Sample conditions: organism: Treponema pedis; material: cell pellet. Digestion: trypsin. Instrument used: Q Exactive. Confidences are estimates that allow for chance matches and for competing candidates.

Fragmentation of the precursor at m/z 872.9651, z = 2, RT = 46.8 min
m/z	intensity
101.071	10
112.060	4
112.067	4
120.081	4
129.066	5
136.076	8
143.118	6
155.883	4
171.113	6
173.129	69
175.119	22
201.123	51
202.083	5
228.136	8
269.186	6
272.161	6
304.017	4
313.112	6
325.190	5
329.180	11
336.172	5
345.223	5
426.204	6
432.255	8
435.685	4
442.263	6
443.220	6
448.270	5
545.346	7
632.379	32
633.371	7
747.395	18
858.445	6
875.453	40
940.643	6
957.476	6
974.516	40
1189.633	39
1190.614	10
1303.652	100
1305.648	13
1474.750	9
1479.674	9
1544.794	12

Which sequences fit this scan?
- TVAGINSQVQDSLSGIR	99%

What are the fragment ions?
101.071,immonium Q
129.066,internal-AG
143.118,internal-VA-CO
171.113,internal-VA
173.129,a2
175.119,y1
201.123,b2
202.083,internal-NS
272.161,b3
329.180,b4
345.223,y3
432.255,y4
442.263,b5
443.220,internal-INSQ
632.379,y6
747.395,y7
875.453,y8
974.516,y9
1303.652,y12
1544.794,y15